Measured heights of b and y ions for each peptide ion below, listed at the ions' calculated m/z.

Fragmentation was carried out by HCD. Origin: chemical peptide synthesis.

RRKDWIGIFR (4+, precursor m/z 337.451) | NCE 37
157.108(6) "b2^2";
175.119(48) "y1";
221.156(9) "b3^2";
248.142(1) "b5^3";
278.669(100) "b4^2";
313.210(9) "b2";
322.187(86) "y2";
371.709(11) "b5^2";
428.251(2) "b6^2";
435.271(22) "y3";
441.304(2) "b3";
456.762(11) "b7^2";
492.293(54) "y4";
556.331(4) "b4";
605.377(2) "y5";
742.411(2) "b5"

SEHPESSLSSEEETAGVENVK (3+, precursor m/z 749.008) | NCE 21
147.113(16) "y1";
354.141(7) "b3";
360.224(13) "y3";
489.267(29) "y4";
585.749(9) "b11^2";
588.335(18) "y5";
645.357(100) "y6";
650.270(29) "b12^2";
714.792(22) "b13^2";
716.394(42) "y7";
754.300(5) "b7";
765.316(34) "b14^2";
800.834(24) "b15^2";
817.441(45) "y8";
829.345(16) "b16^2";
867.384(7) "b8";
878.879(10) "b17^2";
946.484(24) "y9";
954.416(13) "b9";
1014.971(5) "y19^2";
1041.448(10) "b10";
1049.956(20) "b20^2";
1075.527(12) "y10";
1170.491(10) "b11";
1204.569(5) "y11";
1299.534(8) "b12"

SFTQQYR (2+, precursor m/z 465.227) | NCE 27
175.119(11) "y1";
235.108(38) "b2";
297.653(5) "y4^2";
336.155(6) "b3";
338.182(16) "y2";
348.177(18) "y5^2";
421.711(4) "y6^2";
466.241(32) "y3";
594.299(33) "y4";
695.347(100) "y5";
842.416(1) "y6"

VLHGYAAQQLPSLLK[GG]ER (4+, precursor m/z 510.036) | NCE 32
175.119(11) "y1";
213.160(1) "b2";
273.653(1) "y3^2";
304.162(17) "y2";
319.522(2) "y7^3";
330.195(7) "y4^2";
350.219(9) "b3";
356.692(5) "b7^2";
386.737(2) "y5^2";
407.240(8) "b4";
420.722(20) "b8^2";
430.253(2) "y6^2";
478.780(100) "y7^2";
484.751(13) "b9^2";
535.322(12) "y8^2";
541.293(2) "b10^2";
546.299(63) "y3";
570.303(15) "b5";
641.341(53) "b6";
659.383(55) "y4";
712.378(50) "b7";
772.468(31) "y5";
840.436(21) "b8";
859.500(52) "y6";
956.552(88) "y7";
968.495(19) "b9";
1069.636(5) "y8";
1081.579(6) "b10"

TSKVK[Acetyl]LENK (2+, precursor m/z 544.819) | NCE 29
147.113(42) "y1";
189.087(21) "b2";
261.156(45) "y2";
317.182(13) "b3";
390.198(13) "y3";
416.250(25) "b4";
450.779(100) "y7^2";
494.295(42) "y8^2";
503.282(24) "y4";
586.356(17) "b5";
673.388(67) "y5";
699.440(13) "b6";
772.456(79) "y6";
828.483(21) "b7";
900.551(32) "y7";
942.525(10) "b8";
987.583(3) "y8"

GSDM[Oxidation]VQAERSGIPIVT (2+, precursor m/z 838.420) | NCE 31
120.066(2) "y1";
219.134(24) "y2";
260.088(6) "b3";
332.218(1) "y3";
407.123(13) "b4";
429.271(58) "y4";
495.719(2) "b9^2";
506.192(8) "b5";
567.746(16) "b11^2";
624.288(14) "b12^2";
634.250(3) "b6";
672.814(40) "b13^2";
705.287(3) "b7";
729.356(6) "b14^2";
778.891(5) "b15^2";
842.509(5) "y8";
971.552(6) "y9";
990.431(5) "b9";
1042.589(10) "y10";
1077.463(2) "b10";
1134.484(15) "b11";
1170.648(12) "y11";
1247.568(100) "b12";
1269.716(5) "y12";
1457.705(9) "b14"

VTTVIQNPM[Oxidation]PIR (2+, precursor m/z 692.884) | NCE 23
175.119(23) "y1";
201.123(19) "b2";
302.171(14) "b3";
385.256(29) "y3";
401.239(43) "b4";
436.226(4) "y7^2";
492.768(13) "y8^2";
514.324(27) "b5";
532.291(4) "y4";
542.303(9) "y9^2";
592.826(43) "y10^2";
629.344(95) "y5";
642.382(17) "b6";
643.350(13) "y11^2";
743.387(74) "y6";
756.425(25) "b7";
871.445(100) "y7";
984.530(81) "y8";
1000.513(8) "b9";
1083.598(15) "y9";
1184.646(17) "y10";
1210.650(8) "b11"

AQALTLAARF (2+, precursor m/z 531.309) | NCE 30
200.103(71) "b2";
271.140(53) "b3";
322.187(2) "y2";
384.224(4) "b4";
393.224(7) "y3";
464.262(21) "y4";
485.272(4) "b5";
577.346(27) "y5";
678.393(63) "y6";
791.477(39) "y7";
862.515(100) "y8"

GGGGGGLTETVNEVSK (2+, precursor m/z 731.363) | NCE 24
147.113(5) "y1";
172.072(1) "b3";
229.093(6) "b4";
234.145(25) "y2";
286.115(11) "b5";
333.213(12) "y3";
343.136(11) "b6";
456.220(27) "b7";
462.256(7) "y4";
557.268(13) "b8";
576.299(25) "y5";
617.320(3) "y12^2";
645.830(6) "y13^2";
674.341(13) "y14^2";
675.367(14) "y6";
686.310(9) "b9";
702.852(3) "y15^2";
776.415(36) "y7";
787.358(4) "b10";
886.427(5) "b11";
905.457(40) "y8";
1000.469(2) "b12";
1006.505(100) "y9";
1119.589(13) "y10";
1129.512(4) "b13";
1176.611(13) "y11";
1228.580(6) "b14";
1233.632(6) "y12";
1315.612(1) "b15"

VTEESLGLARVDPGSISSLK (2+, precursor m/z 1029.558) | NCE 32
147.113(11) "y1";
201.123(4) "b2";
260.197(9) "y2";
330.166(2) "b3";
347.229(11) "y3";
434.261(21) "y4";
459.209(3) "b4";
546.241(2) "b5";
547.345(5) "y5";
634.377(3) "y6";
659.325(1) "b6";
691.398(1) "y7";
700.399(2) "y14^2";
716.346(2) "b7";
756.389(3) "b15^2";
756.941(2) "y15^2";
788.451(100) "y8";
800.457(7) "y16^2";
829.430(2) "b8";
856.447(2) "b17^2";
864.978(6) "y17^2";
899.963(1) "b18^2";
900.467(2) "b9";
903.478(4) "y9";
929.499(4) "y18^2";
980.023(4) "y19^2";
1002.547(2) "y10";
1056.568(5) "b10";
1155.637(5) "b11";
1158.648(2) "y11";
1229.685(4) "y12";
1270.664(87) "b12";
1399.790(5) "y14";
1424.738(2) "b14";
1511.770(3) "b15";
1624.854(3) "b16";
1711.886(2) "b17"

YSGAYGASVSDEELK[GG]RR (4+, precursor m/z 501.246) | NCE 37
175.119(14) "y1";
251.103(4) "b2";
308.124(6) "b3";
343.725(8) "y4^2";
379.161(10) "b4";
408.246(8) "y5^2";
472.767(42) "y6^2";
530.281(18) "y7^2";
542.225(2) "b5";
573.797(100) "y8^2";
599.246(5) "b6";
623.331(27) "y9^2";
666.847(48) "y10^2";
670.283(2) "b7";
702.365(10) "y11^2";
730.876(16) "y12^2";
812.408(5) "y13^2"

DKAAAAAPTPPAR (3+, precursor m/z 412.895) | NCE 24
175.119(4) "y1";
220.634(39) "y4^2";
244.129(6) "b2";
264.642(3) "b6^2";
300.161(5) "b7^2";
315.166(6) "b3";
319.685(43) "y6^2";
343.209(17) "y3";
348.687(3) "b8^2";
355.203(3) "y7^2";
386.203(7) "b4";
399.211(2) "b9^2";
440.262(100) "y4";
457.241(14) "b5";
497.277(2) "y11^2";
528.278(51) "b6";
541.309(17) "y5";
599.315(65) "b7";
638.362(42) "y6";
797.415(3) "b9"

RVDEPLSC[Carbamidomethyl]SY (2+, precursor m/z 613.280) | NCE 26
182.081(46) "y1";
256.177(2) "b2";
269.113(85) "y2";
299.153(8) "b5^2";
355.695(25) "b6^2";
371.204(9) "b3";
399.211(23) "b7^2";
429.144(34) "y3";
479.227(5) "b8^2";
500.246(50) "b4";
516.176(22) "y4";
522.743(13) "b9^2";
597.299(12) "b5";
629.260(1) "y5";
710.383(100) "b6";
726.313(31) "y6";
797.415(72) "b7";
855.355(1) "y7";
957.446(88) "b8";
1044.478(45) "b9"

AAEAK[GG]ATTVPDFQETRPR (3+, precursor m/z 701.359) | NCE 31
143.081(9) "b2";
175.119(1) "y1";
265.164(1) "y4^2";
272.124(11) "b3";
272.172(2) "y2";
343.161(4) "b4";
467.249(17) "y7^2";
529.320(2) "y4";
573.289(20) "y9^2";
585.299(6) "b5";
622.823(7) "y10^2";
656.336(3) "b6";
673.347(17) "y11^2";
723.870(51) "y12^2";
759.389(100) "y13^2";
858.432(1) "b8";
880.458(28) "y14^2";
915.977(23) "y15^2";
933.490(3) "y7";
980.498(10) "y16^2";
1145.570(3) "y9"